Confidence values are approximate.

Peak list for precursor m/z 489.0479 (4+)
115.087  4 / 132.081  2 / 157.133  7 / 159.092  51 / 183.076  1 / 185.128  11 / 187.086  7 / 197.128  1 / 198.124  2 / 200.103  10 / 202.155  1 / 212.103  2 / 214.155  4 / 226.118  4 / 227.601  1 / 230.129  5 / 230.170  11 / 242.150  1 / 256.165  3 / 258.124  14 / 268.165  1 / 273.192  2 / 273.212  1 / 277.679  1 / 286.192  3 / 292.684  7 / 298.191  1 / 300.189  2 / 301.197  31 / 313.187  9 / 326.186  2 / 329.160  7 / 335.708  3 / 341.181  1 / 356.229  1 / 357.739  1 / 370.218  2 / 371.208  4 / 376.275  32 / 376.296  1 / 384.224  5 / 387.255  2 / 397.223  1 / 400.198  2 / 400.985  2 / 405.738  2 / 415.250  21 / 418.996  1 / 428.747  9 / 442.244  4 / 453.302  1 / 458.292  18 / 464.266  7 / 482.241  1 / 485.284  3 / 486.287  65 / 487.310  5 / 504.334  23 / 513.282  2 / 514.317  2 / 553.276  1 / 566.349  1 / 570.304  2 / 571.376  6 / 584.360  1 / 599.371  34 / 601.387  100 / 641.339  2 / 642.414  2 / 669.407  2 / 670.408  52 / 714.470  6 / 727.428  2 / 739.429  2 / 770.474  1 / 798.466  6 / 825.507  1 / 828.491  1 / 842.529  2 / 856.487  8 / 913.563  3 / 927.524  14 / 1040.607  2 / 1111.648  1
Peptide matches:
- (+229.16)-ANAIAWALAQIPQK(+229.16) (0.99)
PTMs: a TMT 6/10/11-plex tag on the N-terminus and a TMT 6/10/11-plex tag on K14; Formula: C85[13C]8H151N21[15N]2O22; Calculated mass: 1952.1613 Da; Mass error: +0.6 ppm; Order not shown by the fragments: A1-N2
Peaks accounted for:
y1 376.275
y2 504.334
y3 601.387
y3^2 301.197
y4 714.470
y4^2 357.739
y5 842.529
y6 913.563
b2 415.250
b3 486.287
b4 599.371
b5 670.408
b6 856.487
b7 927.524
b8 1040.607
b9 1111.648
y2-NH3 487.310
y3-NH3 584.360
y3-NH3^2 292.684
y5-NH3 825.507
a1 273.212
a2 387.255
a3 458.292
a4 571.376
a5 642.414
a6 828.491
internal AI-CO 157.133
internal AI 185.128
internal PQ-CO 198.124
internal AQ 200.103
internal QI-CO 214.155
internal PQ 226.118
internal AW-CO 230.129
internal QI 242.150
internal AIA 256.165
internal AW 258.124
internal LAQ 313.187
internal AWA 329.160
internal IAW 371.208
internal ALAQ 384.224
internal AIAW 442.244
immonium W 159.092
whole tag 230.170

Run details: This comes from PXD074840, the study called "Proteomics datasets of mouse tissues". Species: Mus musculus. Sample details: strain: C57BL/6N; sex: male and female mixed in TMT set. Protease: trypsin. The mass spectrometer used was Orbitrap Exploris 240, with HCD as the fragmentation method.